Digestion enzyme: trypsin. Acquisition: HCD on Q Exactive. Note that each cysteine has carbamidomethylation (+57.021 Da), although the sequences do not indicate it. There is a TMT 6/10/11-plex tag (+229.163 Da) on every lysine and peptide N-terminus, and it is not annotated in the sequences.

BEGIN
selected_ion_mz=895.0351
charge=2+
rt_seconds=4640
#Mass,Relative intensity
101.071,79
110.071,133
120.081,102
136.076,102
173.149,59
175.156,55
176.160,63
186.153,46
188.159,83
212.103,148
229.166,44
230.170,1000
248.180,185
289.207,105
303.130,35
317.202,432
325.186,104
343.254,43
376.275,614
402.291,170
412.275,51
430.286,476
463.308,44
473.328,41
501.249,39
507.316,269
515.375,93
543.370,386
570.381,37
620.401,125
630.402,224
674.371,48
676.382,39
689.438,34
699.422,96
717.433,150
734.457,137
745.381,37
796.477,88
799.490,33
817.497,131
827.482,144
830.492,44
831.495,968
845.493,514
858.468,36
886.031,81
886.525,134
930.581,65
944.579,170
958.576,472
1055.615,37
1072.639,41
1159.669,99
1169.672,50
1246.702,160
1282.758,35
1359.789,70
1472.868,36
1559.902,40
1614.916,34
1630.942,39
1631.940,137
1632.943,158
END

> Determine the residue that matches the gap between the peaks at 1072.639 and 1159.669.
Measured gap 87.030 versus residue mass 87.032: a match to serine (S).

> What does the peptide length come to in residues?
Length: 12 residues.

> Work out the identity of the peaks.
imm Q = 101.071, internal-PN = 212.103, whole tag = 230.170, a1 = 289.207, internal-SSQ = 303.130, b1 = 317.202, internal-LPN = 325.186, y1 = 376.275, a2 = 402.291, b2-H2O = 412.275, b2 = 430.286, y2 = 507.316, a3 = 515.375, b3 = 543.370, y3 = 620.401, b4 = 630.402, a5 = 689.438, b5-H2O = 699.422, b5 = 717.433, a6 = 817.497, b6-H2O = 827.482, y5 = 831.495, b6 = 845.493, prec-H2O++ = 886.031, prec-NH3++ = 886.525, a7 = 930.581, y6 = 944.579, b7 = 958.576, y7 = 1072.639, y8 = 1159.669, b9 = 1169.672, y9 = 1246.702, b10 = 1282.758, y10 = 1359.789, y11 = 1472.868

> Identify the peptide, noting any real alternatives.
SLLSSQLPNLMK
Confidence: near certain, 99%
Close rivals: none close

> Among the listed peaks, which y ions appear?
y1, y2, y3, y5, y6, y7, y8, y9, y10 and y11.

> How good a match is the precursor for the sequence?
The calculated m/z is 895.0365, so the error is -1.6 ppm.

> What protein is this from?
S100/CaBP-9k-type calcium binding subdomain domain-containing protein (s100v2, A0A669D1W9), residues 65 to 76.

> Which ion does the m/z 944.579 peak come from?
The ion at m/z 944.579 is y6, corresponding to the last 6 residues (LPNLMK), charge 1+.